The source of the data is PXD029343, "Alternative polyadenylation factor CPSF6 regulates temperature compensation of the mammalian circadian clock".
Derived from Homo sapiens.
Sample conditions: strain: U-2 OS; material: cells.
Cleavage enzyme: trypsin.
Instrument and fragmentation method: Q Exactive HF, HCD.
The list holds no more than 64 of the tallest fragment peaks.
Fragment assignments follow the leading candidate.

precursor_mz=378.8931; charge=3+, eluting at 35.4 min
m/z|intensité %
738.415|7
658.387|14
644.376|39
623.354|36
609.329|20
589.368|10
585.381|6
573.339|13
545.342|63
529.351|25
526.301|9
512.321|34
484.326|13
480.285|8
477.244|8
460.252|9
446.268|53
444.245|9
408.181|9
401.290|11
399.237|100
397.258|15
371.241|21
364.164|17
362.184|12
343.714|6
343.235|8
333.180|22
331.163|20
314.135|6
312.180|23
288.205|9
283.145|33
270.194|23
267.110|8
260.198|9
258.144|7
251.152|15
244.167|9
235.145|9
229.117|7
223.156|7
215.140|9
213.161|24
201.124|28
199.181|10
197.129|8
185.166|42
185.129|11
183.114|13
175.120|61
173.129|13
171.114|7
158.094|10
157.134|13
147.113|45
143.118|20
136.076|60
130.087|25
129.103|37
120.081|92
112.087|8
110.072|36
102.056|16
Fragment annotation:
y1	147.113
y2	260.198
y3	397.258
y4	526.301
y5	623.354
y5^2	312.180
b2	270.194
b3	399.237
b4	512.321
b6	738.415
y1-18	129.103
y1-17	130.087
a3	371.241
a4	484.326
internal-PEH	364.164
internal-LPEH	477.244
immonium E	102.056
immonium H	110.072
immonium R-17	112.087
Peptide candidates:
1. RLELPEHLK | 99%
Mods: none
Intensity explained: 35%
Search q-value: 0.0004
From protein: Riboflavin kinase (RFK, Q969G6)
Position in protein: 129-137
Organism: Homo sapiens
Observed mass: 1133.657 Da